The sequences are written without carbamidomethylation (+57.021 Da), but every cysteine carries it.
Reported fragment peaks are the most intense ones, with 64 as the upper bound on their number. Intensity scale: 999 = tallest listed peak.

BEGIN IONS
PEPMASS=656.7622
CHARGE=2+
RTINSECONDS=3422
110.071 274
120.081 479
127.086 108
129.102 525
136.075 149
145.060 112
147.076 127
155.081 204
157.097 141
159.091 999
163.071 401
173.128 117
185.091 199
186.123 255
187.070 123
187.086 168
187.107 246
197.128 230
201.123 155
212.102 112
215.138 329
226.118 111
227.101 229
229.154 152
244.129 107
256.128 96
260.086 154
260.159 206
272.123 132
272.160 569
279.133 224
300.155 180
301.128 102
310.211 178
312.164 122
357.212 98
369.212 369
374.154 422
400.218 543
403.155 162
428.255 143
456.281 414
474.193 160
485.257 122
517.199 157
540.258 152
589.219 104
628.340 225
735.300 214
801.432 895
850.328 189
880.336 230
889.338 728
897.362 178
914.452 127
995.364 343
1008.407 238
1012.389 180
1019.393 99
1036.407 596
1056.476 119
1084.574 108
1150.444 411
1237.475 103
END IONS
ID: GGWDSRDDFNSG
Probability: 99%
PTMs: none | Molecular formula: C54H73N17O22 | Calculated monoisotopic mass: 1311.5116 Da | Precursor error: -1.3 ppm | Backbone bonds with an ion: 6 of 11 | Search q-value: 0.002 | Protein match: Eukaryotic translation initiation factor 4H (Eif4h, Q9WUK2) | Protein positions: 146-157 | Organism: Mus musculus
Fragment matches: immonium F 120.081 | y2-H2O 145.060 | immonium W 159.091 | y2 163.071 | y3-NH3 260.086 | b3 301.128 | internal DSRD 474.193 | y8-NH3 880.336 | b8 889.338 | y8 897.362 | y9-NH3 995.364 | a9 1008.407 | y9 1012.389 | b9-NH3 1019.393 | b9 1036.407 | b10 1150.444 | b11 1237.475

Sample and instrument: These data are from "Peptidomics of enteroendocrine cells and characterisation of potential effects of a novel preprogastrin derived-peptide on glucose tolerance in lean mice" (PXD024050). Taxonomy: Mus musculus. Take into account that no protease digestion was applied to these peptides. Instrument used: Q Exactive.